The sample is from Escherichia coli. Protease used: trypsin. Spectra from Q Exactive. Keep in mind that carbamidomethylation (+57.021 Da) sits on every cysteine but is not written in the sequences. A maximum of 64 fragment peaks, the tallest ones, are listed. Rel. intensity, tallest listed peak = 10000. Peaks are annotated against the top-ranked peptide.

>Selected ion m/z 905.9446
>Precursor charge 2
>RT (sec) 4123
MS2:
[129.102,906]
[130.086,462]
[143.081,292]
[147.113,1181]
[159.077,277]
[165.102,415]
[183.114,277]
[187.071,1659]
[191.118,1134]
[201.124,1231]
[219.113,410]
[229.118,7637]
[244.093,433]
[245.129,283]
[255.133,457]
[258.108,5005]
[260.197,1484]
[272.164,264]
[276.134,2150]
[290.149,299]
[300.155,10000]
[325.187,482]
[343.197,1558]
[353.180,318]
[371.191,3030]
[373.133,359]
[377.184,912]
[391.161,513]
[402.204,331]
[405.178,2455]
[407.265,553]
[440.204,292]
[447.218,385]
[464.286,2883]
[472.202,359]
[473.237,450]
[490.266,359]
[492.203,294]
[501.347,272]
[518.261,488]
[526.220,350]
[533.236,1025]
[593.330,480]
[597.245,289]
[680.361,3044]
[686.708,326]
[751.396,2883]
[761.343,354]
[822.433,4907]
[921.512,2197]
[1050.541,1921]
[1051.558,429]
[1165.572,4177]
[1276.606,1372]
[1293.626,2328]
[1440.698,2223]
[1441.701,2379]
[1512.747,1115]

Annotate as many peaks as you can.
m/z 147.11: y1+
m/z 260.20: y2+
m/z 407.27: y3+
m/z 464.29: y4+
m/z 593.33: y5+
m/z 680.36: y6+
m/z 751.40: y7+
m/z 822.43: y8+
m/z 921.51: y9+
m/z 1050.54: y10+
m/z 1165.57: y11+
m/z 1293.63: y12+
m/z 1440.70: y13+
m/z 229.12: b2+
m/z 300.16: b3+
m/z 371.19: b4+
m/z 518.26: b5+
m/z 761.34: b7+
m/z 129.10: y1-H2O+
m/z 130.09: y1-NH3+
m/z 1276.61: y12-NH3+
m/z 353.18: b4-H2O+
m/z 201.12: a2+
m/z 272.16: a3+
m/z 343.20: a4+
m/z 490.27: a5+
m/z 143.08: internal AA
m/z 159.08: internal AS
m/z 187.07: internal DA
m/z 191.12: internal AF-CO
m/z 219.11: internal AF
m/z 244.09: internal QD
m/z 258.11: internal DAA
m/z 276.13: internal FQ
m/z 290.15: internal AAF
m/z 373.13: internal QDE
m/z 391.16: internal FQD
m/z 405.18: internal DAAF
m/z 472.20: internal QDEV
m/z 1441.70: y13+ 13C

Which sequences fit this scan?
1. IDAAFQDEVAASEGFLK (0.99)

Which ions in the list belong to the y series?
y1, y2, y3, y4, y5, y6, y7, y8, y9, y10, y11, y12 and y13.

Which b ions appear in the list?
b2, b3, b4, b5 and b7.